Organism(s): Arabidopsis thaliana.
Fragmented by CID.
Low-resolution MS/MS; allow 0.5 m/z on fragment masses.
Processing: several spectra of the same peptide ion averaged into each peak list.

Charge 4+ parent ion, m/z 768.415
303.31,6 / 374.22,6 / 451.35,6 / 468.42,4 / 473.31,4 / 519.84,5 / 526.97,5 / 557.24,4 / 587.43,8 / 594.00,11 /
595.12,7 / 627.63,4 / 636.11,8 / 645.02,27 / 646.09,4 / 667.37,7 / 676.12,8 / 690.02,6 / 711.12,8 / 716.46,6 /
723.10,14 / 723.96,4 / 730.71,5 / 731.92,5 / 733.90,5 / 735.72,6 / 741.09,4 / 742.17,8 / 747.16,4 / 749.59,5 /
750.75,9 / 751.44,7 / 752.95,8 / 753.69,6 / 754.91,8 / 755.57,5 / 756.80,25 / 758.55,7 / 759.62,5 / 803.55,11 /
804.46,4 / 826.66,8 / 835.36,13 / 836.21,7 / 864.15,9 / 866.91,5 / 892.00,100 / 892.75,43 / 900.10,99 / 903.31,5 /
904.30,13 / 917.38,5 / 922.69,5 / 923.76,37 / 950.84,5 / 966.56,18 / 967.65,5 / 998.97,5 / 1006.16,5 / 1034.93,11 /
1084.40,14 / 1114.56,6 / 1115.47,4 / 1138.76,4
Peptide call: [iTRAQ8plex]-K[iTRAQ8plex]FAQAQNC[Carbamidomethyl]LLPMGVTSENVAQR
P(correct): 99%
PTMs: an iTRAQ 8-plex tag on the N-terminus, an iTRAQ 8-plex tag on K1 and carbamidomethylation on C8; Share of listed intensity explained: 32%; Bonds covered: 11 of 21; Residues whose order the peaks leave open: K1-L9, P11-M12, Q21-R22
Assignments:
y2 303.31
y3 374.22
y4 473.31
y5 587.43
y6 716.46
y7 803.55
y8 904.30
y12 2+ 645.02
b9 2+ 835.36
b10 2+ 892.00
b12 2+ 1006.16
b13 2+ 1034.93
b14 2+ 1084.40
y7 isotope 804.46